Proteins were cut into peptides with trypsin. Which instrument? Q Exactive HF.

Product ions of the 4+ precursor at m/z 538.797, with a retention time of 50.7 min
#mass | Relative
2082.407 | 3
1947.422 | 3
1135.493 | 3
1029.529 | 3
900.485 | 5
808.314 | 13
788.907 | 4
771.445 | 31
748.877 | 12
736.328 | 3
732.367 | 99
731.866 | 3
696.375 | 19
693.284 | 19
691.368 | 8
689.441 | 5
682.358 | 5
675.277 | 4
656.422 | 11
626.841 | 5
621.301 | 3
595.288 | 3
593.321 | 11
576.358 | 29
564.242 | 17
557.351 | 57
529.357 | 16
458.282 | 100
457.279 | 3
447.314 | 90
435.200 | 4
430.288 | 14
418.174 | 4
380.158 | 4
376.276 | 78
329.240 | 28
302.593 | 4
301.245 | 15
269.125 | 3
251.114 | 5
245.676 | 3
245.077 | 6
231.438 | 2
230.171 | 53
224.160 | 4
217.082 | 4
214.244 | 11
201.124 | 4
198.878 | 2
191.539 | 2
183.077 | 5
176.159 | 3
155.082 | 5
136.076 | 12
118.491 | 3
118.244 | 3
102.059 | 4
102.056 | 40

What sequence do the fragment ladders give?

The precursor ion (m/z 538.797, charge 4+) has a neutral mass of 2151.159 Da.

For the y series, read from the C-terminus and start from water plus a proton (19.018):
y1 376.276: +357.258 = K(+229.16)
y2 447.314: +71.038 = A
y3 576.358: +129.044 = E
y4 689.441: +113.083 = L/I
From the last y ion to the intact peptide (MH+): 1462.73 = an unresolved gap

In the b series, reading runs from the N-terminus and begins at a proton (1.007):
b1 329.240: +328.233 = V with the terminal +229.16
b2 458.282: +129.042 = E
b3 557.351: +99.069 = V
b4 656.422: +99.071 = V
b5 771.445: +115.023 = D
b6 900.485: +129.040 = E
b7 1029.529: +129.044 = E

Given the precursor mass, the b ion at 1029.529 and the y ion at 689.441 break bonds that are 434.20 apart: an unresolved gap

These steps get as far as [TMT6plex]-VEVVDEE[434.20 Da]LEAK[TMT6plex], leaving the gaps open. Mass does not tell L from I, so L stands for either.

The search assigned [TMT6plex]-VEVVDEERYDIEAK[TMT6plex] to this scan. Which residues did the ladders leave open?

The gap of 434.20 is RYD, calculated 434.191.
Peptide mass: 2151.147 Da (calculated).

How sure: secure
Fragment ions:
- imm. E, 102.056
- imm. Y, 136.076
- DE-CO internal, 217.082
- y2++, 224.160
- cleaved tag, 230.171
- DE internal, 245.077
- a1, 301.245
- b1, 329.240
- y1, 376.276
- a2, 430.288
- RYD internal, 435.200
- y2, 447.314
- b2, 458.282
- a3, 529.357
- b3, 557.351
- ERYD internal, 564.242
- y3, 576.358
- b8++, 593.321
- y8++, 626.841
- b4, 656.422
- y9-H2O++, 682.358
- y4, 689.441
- y9++, 691.368
- b10++, 732.367
- y10++, 748.877
- b5, 771.445
- b11++, 788.907
- b6, 900.485
- b7, 1029.529